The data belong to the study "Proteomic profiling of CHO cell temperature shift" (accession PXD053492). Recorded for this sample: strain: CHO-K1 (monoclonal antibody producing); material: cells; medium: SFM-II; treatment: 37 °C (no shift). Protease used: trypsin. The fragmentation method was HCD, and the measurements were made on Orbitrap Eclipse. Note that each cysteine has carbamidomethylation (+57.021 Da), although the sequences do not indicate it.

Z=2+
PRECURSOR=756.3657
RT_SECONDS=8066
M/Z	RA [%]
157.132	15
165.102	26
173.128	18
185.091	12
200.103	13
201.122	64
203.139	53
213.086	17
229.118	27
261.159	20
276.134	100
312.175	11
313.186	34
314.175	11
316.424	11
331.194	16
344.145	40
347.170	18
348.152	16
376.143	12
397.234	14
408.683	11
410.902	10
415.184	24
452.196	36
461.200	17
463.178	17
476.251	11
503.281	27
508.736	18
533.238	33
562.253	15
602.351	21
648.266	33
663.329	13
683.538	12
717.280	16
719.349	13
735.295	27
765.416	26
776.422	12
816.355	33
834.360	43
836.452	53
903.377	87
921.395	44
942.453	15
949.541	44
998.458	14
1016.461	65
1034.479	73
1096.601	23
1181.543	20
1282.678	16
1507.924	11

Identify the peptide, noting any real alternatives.
DPYSGQSVSLFQAL - 0.99

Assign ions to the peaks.
int(SL-CO) 173.128
a_2 185.091
int(QA) 200.103
int(SL) 201.122
y_2 203.139
b_2 213.086
int(LF) 261.159
int(FQ) 276.134
y_3-H2O 313.186
y_3-NH3 314.175
y_3 331.194
int(FQA) 347.170
a_3 348.152
b_3 376.143
b_4 463.178
int(SLFQ) 476.251
b_6 648.266
b_7-H2O 717.280
b_7 735.295
b_8-H2O 816.355
b_8 834.360
b_9-H2O 903.377
b_9 921.395
b_10-H2O 1016.461
b_10 1034.479
b_11 1181.543

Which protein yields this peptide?
Plectin (PLEC, Q9JI55), residues 3033 to 3046; it is shared, with other genes numbering 2.

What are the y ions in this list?
y2 and y3.

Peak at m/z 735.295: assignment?
The peak at m/z 735.295 comes from b_7, that is, the first 7 residues (DPYSGQS), charge 1+.

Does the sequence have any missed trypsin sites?
No.